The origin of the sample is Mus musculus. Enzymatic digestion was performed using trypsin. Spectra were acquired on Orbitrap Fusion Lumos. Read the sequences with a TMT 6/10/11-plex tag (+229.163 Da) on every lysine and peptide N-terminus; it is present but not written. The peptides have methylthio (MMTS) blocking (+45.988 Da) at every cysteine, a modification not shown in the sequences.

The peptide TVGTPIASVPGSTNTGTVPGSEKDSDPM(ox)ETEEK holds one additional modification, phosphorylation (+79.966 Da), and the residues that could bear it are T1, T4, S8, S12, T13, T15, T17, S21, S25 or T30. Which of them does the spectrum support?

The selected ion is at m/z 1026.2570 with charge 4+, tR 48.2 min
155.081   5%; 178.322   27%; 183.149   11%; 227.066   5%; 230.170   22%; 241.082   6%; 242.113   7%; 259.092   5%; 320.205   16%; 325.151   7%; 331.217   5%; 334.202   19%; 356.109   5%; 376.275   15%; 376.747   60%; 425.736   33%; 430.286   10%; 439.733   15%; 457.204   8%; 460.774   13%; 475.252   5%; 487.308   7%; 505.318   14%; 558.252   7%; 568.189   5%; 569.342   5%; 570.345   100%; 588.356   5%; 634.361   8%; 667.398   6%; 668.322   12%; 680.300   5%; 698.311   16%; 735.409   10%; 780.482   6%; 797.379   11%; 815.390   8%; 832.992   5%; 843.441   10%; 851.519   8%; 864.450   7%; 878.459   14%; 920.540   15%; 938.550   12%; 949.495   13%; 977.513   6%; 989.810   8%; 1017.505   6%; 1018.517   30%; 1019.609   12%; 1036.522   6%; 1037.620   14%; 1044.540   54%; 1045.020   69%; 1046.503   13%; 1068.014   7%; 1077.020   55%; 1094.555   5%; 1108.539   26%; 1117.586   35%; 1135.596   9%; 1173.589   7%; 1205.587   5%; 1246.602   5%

A fit to b1 at 331.217 and b2 at 430.286 is obtained with T4 and not with T1. The ions b4 at 668.322, b6 at 878.459 and b7 at 949.495 fit T4 and not S8. The observation of b4 at 668.322, b6 at 878.459 and b7 at 949.495 is consistent with T4 and inconsistent with S12. Position of the modification: T4. Written out: TVGT(ph)PIASVPGSTNTGTVPGSEKDSDPM(ox)ETEEK.

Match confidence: 99%
Annotation:
| m/z | ion |
|---|---|
| 376.275 | y1 |
| 505.318 | y2 |
| 634.361 | y3 |
| 735.409 | y4 |
| 864.450 | y5 |
| 1108.539 | y7 |
| 1077.020 | y15²⁺ |
| 1205.587 | y18²⁺ |
| 989.810 | y24³⁺ |
| 331.217 | b1 |
| 430.286 | b2 |
| 487.308 | b3 |
| 668.322 | b4 |
| 878.459 | b6 |
| 949.495 | b7 |
| 1036.522 | b8 |
| 1135.596 | b9 |
| 1044.540 | y7-CH4SO |
| 1246.602 | y9-CH4SO |
| 1045.020 | y15-CH4SO²⁺ |
| 1068.014 | y15-H2O²⁺ |
| 1173.589 | y18-CH4SO²⁺ |
| 570.345 | b4-H3PO4 |
| 667.398 | b5-H3PO4 |
| 780.482 | b6-H3PO4 |
| 851.519 | b7-H3PO4 |
| 938.550 | b8-H3PO4 |
| 1018.517 | b8-H2O |
| 1037.620 | b9-H3PO4 |
| 1117.586 | b9-H2O |
| 155.081 | int. PG |
| 241.082 | int. EE-H2O |
| 242.113 | int. PGS |
| 259.092 | int. EE |
| 457.204 | int. PGSTN |
| 558.252 | int. PGSTNT |
| 843.441 | int. PGSEKD |
| 230.170 | cleaved tag |